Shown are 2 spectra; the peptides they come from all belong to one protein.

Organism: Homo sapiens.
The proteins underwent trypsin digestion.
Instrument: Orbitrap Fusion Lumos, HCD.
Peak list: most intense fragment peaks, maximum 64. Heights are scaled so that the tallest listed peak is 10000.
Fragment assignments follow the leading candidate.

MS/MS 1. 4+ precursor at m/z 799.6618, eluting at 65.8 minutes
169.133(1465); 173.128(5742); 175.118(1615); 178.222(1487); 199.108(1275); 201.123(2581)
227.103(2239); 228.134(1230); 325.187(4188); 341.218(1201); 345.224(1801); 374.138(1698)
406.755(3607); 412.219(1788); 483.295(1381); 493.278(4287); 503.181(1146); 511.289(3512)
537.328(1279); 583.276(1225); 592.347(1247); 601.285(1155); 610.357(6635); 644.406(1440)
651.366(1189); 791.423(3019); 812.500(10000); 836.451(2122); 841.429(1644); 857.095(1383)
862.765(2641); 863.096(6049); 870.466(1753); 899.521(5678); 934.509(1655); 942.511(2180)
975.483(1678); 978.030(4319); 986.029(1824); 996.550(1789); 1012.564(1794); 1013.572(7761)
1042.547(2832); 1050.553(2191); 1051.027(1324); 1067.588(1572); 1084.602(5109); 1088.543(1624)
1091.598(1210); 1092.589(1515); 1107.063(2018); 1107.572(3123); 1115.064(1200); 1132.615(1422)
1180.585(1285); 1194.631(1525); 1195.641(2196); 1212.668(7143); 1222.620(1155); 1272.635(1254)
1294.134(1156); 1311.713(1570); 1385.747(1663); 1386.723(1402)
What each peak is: a2 169.133, y1 175.118, b3 325.187, PEM(ox) internal 374.138, b4 412.219, a5 483.295, b5-H2O 493.278, PEM(ox)E internal 503.181, b5 511.289, y4 537.328, b6-H2O 592.347, b6 610.357, y5 651.366, b8 836.451, y22 3+ 862.765, y22 3+ 13C 863.096, y16 2+ 934.509, y17 2+ 978.030, y8 1012.564, y18 2+ 1042.547, y19 2+ 1107.063, y19 2+ 13C 1107.572, y20 2+ 1180.585, y10 1272.635, y11 1385.747
Ranked matches:
  PVQSVVPEM(ox)EESGAQLLLEMLTFNPHKR [85%]
  PVQSVVPEMEESGAQLLLEM(ox)LTFNPHKR [15%]
The site of the modification is ambiguous.

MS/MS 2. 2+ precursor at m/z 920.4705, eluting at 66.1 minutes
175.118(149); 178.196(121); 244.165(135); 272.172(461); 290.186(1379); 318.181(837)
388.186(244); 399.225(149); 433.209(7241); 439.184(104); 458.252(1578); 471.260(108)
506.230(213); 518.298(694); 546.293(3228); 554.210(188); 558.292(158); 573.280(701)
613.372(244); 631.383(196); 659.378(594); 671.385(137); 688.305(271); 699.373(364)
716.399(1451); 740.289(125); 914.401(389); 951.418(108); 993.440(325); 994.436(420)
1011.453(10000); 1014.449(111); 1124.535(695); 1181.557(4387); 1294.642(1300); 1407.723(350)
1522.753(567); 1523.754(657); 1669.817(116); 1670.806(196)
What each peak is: y1 175.118, y2 272.172, a2 290.186, b2 318.181, DLIG internal 399.225, b3 433.209, PPED internal 439.184, y3 458.252, y8 2+ 506.230, a4 518.298, b4 546.293, PPEDD internal 554.210, y4 573.280, a5 631.383, b5 659.378, y5 688.305, b6 716.399, PPEDDW internal 740.289, y7 914.401, y8-H2O 993.440, y8-NH3 994.436, y8 1011.453, y9 1124.535, y10 1181.557, y11 1294.642, y12 1407.723, y13 1522.753, y13 13C 1523.754, y14 1669.817, y14 13C 1670.806
Ranked matches:
  (cam)-IFDLIGLPPEDDWPR [90%]

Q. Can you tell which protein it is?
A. Cyclin-dependent kinase 4 (CDK4, P11802).

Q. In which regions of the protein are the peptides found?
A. IFDLIGLPPEDDWPR (226-240), PVQSVVPEMEESGAQLLLEMLTFNPHKR (256-283).

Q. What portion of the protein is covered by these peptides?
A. The coverage comes to 43 of 303 residues, or 14%.